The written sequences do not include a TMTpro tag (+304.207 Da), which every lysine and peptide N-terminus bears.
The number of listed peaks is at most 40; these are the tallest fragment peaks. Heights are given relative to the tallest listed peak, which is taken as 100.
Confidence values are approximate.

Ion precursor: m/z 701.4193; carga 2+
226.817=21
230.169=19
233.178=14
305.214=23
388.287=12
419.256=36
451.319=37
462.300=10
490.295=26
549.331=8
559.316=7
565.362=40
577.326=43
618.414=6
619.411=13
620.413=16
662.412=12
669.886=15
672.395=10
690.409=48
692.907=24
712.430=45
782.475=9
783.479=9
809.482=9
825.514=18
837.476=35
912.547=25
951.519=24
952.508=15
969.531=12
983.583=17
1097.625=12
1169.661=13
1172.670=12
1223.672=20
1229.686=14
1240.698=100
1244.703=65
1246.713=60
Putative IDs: {"NASLFNK": "99%"}
Precursor error: -2.3 ppm
Share of listed intensity explained: 52%
Bonds covered: 6 of 6
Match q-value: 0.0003
Precursor neutral mass: 1400.824 Da
Fragment annotation:
226.817=21 "unassigned"
230.169=19 "unassigned"
233.178=14 "unassigned"
305.214=23 "tag ion"
388.287=12 "unassigned"
419.256=36 "b1"
451.319=37 "y1"
462.300=10 "a2"
490.295=26 "b2"
549.331=8 "a3"
559.316=7 "b3-H2O"
565.362=40 "y2"
577.326=43 "b3"
618.414=6 "unassigned"
619.411=13 "unassigned"
620.413=16 "unassigned"
662.412=12 "a4"
669.886=15 "unassigned"
672.395=10 "b4-H2O"
690.409=48 "b4"
692.907=24 "prec-NH3 2+"
712.430=45 "y3"
782.475=9 "unassigned"
783.479=9 "unassigned"
809.482=9 "a5"
825.514=18 "y4"
837.476=35 "b5"
912.547=25 "y5"
951.519=24 "b6"
952.508=15 "unassigned"
969.531=12 "unassigned"
983.583=17 "y6"
1097.625=12 "unassigned"
1169.661=13 "unassigned"
1172.670=12 "unassigned"
1223.672=20 "unassigned"
1229.686=14 "unassigned"
1240.698=100 "unassigned"
1244.703=65 "unassigned"
1246.713=60 "unassigned"

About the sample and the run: The proteins had been digested by trypsin. Mass spectrometer used: Orbitrap Fusion Lumos.